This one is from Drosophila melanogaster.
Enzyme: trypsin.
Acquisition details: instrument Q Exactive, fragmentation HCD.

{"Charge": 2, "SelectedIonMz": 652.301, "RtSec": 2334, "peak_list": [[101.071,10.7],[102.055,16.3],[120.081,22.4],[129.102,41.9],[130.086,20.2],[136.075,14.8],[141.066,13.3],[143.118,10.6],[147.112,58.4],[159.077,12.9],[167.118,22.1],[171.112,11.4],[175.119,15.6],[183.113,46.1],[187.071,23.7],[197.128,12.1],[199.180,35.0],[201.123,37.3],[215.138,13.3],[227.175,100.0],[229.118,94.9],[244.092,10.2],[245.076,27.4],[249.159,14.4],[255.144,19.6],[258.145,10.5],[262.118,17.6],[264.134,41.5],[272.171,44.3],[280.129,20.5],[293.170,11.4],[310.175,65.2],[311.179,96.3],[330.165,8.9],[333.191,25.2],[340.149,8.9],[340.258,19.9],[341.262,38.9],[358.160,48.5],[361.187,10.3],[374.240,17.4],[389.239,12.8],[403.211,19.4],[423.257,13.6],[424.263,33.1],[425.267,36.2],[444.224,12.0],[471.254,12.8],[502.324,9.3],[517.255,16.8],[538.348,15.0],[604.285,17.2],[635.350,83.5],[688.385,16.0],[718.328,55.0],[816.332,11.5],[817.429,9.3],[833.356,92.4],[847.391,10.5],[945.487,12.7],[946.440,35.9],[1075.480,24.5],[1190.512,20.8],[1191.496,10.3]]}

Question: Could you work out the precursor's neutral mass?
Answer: First m/z − 1.00728, then × 2: 1302.587 Da.

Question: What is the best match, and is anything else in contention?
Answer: LDEIDNSNMPR, probability 99%

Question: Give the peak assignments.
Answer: 102.06 is imm E, 175.12 is y1, 201.12 is a2, 229.12 is b2, 255.14 is y2-NH3, 272.17 is y2, 330.17 is a3, 340.15 is b3-H2O, 358.16 is b3, 403.21 is y3, 517.26 is y4, 604.29 is y5, 718.33 is y6, 816.33 is y7-NH3, 833.36 is y7, 946.44 is y8, 1075.48 is y9, 1190.51 is y10